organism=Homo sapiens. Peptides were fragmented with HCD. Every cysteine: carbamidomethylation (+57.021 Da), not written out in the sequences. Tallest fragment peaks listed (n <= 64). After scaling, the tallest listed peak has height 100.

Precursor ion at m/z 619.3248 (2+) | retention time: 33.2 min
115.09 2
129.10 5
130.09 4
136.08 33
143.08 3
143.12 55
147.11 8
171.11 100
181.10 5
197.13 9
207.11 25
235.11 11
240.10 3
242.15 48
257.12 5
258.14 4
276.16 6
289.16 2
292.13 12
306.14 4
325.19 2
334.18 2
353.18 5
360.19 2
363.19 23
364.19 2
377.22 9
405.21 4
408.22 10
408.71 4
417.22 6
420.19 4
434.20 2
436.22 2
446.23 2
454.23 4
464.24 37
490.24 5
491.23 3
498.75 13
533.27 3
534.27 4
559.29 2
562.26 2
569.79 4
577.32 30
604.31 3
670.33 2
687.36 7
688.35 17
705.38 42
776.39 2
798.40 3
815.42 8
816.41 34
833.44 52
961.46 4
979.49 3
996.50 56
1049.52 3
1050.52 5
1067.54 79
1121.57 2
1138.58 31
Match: VAAYQQLTSEK (confidence 99%)
Theoretical neutral mass: 1236.6350 Da
Species: Homo sapiens
Neutral mass: 1236.635 Da
Order not fixed by the main ion series: none
Annotated peaks: b2 171.11, y9 1067.54, y8 996.50, a2 143.12, y7 833.44, b3 242.15, y6 705.38, y4 464.24, y7-NH3 816.41, imm. Y 136.08, y10 1138.58, y5 577.32, int AY-CO 207.11, y3 363.19, y6-NH3 688.35, y8^2+ 498.75, int YQ 292.13, int AY 235.11, y7-H2O^2+ 408.22, a4 377.22, y7-H2O 815.42, y1 147.11, y6-H2O 687.36, y7^2+ 417.22, y2 276.16, y8-NH3^2+ 490.24, int QQ 257.12, y1-H2O 129.10, y7-NH3^2+ 408.71, int YQQ 420.19, y2-H2O 258.14, y1-NH3 130.09, y10^2+ 569.79, b4 405.21, int AAY 306.14, y9^2+ 534.27, int AA 143.08, y9-H2O 1049.52, b5 533.27, int AAYQ 434.20, y4-H2O 446.23, int AA-CO 115.09